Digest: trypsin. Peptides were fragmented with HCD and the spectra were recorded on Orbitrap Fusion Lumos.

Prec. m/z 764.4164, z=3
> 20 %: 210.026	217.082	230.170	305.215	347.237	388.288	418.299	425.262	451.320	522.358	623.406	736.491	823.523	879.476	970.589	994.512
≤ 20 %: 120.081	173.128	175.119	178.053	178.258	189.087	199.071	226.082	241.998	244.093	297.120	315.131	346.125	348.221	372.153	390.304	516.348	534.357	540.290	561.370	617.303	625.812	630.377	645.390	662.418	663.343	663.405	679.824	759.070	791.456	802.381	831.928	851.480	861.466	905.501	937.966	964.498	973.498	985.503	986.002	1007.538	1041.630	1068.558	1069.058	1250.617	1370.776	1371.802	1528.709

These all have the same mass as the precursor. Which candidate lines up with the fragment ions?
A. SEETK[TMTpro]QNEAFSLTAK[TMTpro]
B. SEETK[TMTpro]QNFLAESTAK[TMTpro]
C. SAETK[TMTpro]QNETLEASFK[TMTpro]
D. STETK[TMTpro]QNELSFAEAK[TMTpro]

SEETK[TMTpro]QNEAFSLTAK[TMTpro], labeled A.

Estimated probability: 99%
Peak annotations:
  451.320 y1
  522.358 y2
  623.406 y3
  736.491 y4
  823.523 y5
  970.589 y6
  1041.630 y7
  217.082 b2
  346.125 b3
  879.476 b5
  1007.538 b6
  1250.617 b8
  625.812 b8^2
  199.071 b2-H2O
  861.466 b5-H2O
  617.303 b8-NH3^2
  189.087 a2
  851.480 a5
  226.082 internal-NE-H2O
  244.093 internal-NE
  297.120 internal-NEA-H2O
  315.131 internal-NEA
  372.153 internal-QNE
  516.348 internal-TK[TMTpro]-H2O
  534.357 internal-TK[TMTpro]
  561.370 internal-K[TMTpro]Q
  645.390 internal-ETK[TMTpro]-H2O
  662.418 internal-TK[TMTpro]Q
  663.405 internal-ETK[TMTpro]
  791.456 internal-ETK[TMTpro]Q
  120.081 F immonium
  305.215 cleaved tag